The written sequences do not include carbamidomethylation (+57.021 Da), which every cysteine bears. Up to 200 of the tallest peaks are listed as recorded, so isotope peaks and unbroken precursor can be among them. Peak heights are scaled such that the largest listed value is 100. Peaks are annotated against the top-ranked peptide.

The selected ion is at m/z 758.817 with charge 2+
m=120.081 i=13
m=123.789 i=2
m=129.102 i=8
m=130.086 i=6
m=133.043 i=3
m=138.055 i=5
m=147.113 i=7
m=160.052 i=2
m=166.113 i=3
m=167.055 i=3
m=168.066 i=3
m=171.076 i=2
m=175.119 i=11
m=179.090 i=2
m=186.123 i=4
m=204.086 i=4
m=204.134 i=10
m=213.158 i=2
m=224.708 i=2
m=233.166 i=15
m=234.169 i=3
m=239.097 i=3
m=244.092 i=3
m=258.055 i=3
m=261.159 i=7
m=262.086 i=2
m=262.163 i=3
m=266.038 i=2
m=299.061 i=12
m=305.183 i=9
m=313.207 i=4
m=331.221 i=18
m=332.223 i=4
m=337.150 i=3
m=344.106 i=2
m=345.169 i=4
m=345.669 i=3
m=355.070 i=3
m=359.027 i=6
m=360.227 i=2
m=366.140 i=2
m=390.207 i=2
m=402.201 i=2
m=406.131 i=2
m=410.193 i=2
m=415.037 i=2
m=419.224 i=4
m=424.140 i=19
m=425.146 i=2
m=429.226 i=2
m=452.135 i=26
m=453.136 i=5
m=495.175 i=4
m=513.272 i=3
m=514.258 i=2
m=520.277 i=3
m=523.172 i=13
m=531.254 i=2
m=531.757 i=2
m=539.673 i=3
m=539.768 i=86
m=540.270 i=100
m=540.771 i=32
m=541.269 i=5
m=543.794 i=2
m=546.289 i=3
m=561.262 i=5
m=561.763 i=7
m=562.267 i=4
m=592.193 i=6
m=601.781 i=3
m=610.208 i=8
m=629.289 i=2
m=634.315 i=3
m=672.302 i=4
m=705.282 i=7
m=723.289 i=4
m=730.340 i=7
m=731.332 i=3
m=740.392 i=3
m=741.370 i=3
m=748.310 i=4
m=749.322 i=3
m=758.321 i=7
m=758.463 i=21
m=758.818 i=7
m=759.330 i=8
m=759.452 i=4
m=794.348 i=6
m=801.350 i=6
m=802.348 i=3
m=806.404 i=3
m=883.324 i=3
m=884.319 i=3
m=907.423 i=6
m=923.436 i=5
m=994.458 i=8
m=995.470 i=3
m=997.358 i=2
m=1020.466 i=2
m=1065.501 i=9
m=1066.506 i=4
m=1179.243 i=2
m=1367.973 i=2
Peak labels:
- 129.102: y1-H2O+
- 130.086: y1-NH3+
- 133.043: a1+
- 147.113: y1+
- 186.123: y2-H2O+
- 204.134: y2+
- 258.055: b2+
- 305.183: y3+
- 402.201: y4-NH3+
- 419.224: y4+
- 424.140: a4+
- 425.146: a4+ 13C
- 452.135: b4+
- 453.136: b4+ 13C
- 495.175: a5+
- 520.277: y5+
- 523.172: b5+
- 592.193: b6-H2O+
- 601.781: y11++
- 610.208: b6+
- 634.315: y6+
- 705.282: b7-H2O+
- 723.289: b7+
- 758.818: precursor++
- 794.348: y7+
- 883.324: b8+
- 907.423: y8+
- 994.458: y9+
- 995.470: y9+ 13C
- 997.358: b9+
- 1065.501: y10+
- 1066.506: y10+ 13C
Call: CN[Ammonia-loss]GHASLCNTNTGK (confidence 75%) / none of these (confidence 25%)

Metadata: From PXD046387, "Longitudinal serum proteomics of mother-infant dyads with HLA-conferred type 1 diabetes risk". Origin (species): Homo sapiens. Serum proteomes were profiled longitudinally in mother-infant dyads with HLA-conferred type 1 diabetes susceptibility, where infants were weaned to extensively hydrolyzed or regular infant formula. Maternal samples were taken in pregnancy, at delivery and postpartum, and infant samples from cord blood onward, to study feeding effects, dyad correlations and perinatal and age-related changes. Serum diluted in 8 M urea, reduced (DTT), alkylated (IAA), trypsin digested, SepPak desalted; 500 ng on EASY-nLC 1200 with 40 cm C18 column, Q Exactive HF, data-dependent top-15 HCD. Conditions of this sample: material: cord blood serum; clinical group: HLA-conferred type 1 diabetes risk; time: birth. Peptides were generated by digestion with trypsin. Instrument: Q Exactive HF; fragmentation: HCD.